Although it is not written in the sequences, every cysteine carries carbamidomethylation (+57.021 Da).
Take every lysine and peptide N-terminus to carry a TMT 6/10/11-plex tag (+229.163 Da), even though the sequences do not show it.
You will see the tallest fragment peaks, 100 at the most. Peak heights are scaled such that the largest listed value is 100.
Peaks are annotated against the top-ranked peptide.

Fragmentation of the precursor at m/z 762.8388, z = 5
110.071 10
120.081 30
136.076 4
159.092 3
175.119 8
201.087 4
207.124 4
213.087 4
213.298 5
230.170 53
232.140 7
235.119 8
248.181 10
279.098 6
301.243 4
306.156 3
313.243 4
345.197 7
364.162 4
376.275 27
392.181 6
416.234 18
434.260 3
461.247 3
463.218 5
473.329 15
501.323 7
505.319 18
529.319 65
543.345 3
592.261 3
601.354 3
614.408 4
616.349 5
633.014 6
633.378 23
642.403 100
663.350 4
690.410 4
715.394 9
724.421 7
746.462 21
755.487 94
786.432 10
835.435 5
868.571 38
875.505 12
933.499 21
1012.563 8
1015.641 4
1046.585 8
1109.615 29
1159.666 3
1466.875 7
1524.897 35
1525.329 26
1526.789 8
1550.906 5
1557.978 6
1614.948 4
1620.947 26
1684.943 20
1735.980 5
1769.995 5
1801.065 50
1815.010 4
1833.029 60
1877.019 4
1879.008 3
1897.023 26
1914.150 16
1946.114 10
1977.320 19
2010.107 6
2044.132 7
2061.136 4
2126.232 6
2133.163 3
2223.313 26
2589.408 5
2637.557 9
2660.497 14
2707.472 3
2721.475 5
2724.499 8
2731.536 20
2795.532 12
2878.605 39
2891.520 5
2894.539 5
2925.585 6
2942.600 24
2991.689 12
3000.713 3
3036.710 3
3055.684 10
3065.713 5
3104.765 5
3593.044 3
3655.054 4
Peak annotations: 376.275 y1 | 505.319 y2 | 633.378 y3 | 746.462 y4 | 875.505 y5 | 1012.563 y6 | 1109.615 y7 | 1466.875 y8 | 1684.943 y10 | 1897.023 y12 | 633.014 y12+++ | 2010.107 y13 | 2724.499 y17 | 2795.532 y18 | 2942.600 y19 | 3055.684 y20 | 345.197 b1 | 416.234 b2 | 529.319 b3 | 642.403 b4 | 755.487 b5 | 868.571 b6 | 1015.641 b7 | 1557.978 b10 | 1801.065 b12 | 1914.150 b13 | 2126.232 b15 | 616.349 y3-NH3 | 1620.947 y10-CH4SO | 1735.980 y11-CH4SO | 1833.029 y12-CH4SO | 1879.008 y12-H2O | 1946.114 y13-CH4SO | 2061.136 y14-CH4SO | 2660.497 y17-CH4SO | 2707.472 y17-NH3 | 2731.536 y18-CH4SO | 2878.605 y19-CH4SO | 2925.585 y19-NH3 | 2991.689 y20-CH4SO | 3104.765 y21-CH4SO | 2637.557 b18-CH4SO | 3000.713 b21-CH4SO | 501.323 a3 | 614.408 a4 | 207.124 internal PH-CO | 213.087 internal PD | 235.119 internal PH | 364.162 internal PHE | 543.345 internal ANK | 601.354 internal KQD | 690.410 internal FANK | 715.394 internal NKQD | 110.071 H immonium | 120.081 F immonium | 230.170 cleaved tag
Sequence: DAIILIFANKQDLPDAM[+15.9949]KPHEIQEK
Match confidence: 99%
Competing matches: none found
Mods: oxidation on M17
Molecular formula: C161[13C]16H289N37[15N]4O48S
Precursor mass error: +0.1 ppm
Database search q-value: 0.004
Residues the ladder does not order: N9-K10, Q11-D12, P14-D15, A16-M17

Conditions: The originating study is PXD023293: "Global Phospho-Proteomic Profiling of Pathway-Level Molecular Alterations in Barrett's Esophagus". Derived from Homo sapiens. The sample: material: esophageal biopsy; multiplexed: Barrett's esophagus, paired adjacent normal and non-Barrett's control biopsies. Digestion was done with trypsin. The mass spectrometer used for acquisition was Q Exactive HF-X. Fragments with a clear isotope pattern were recalculated as singly charged ions.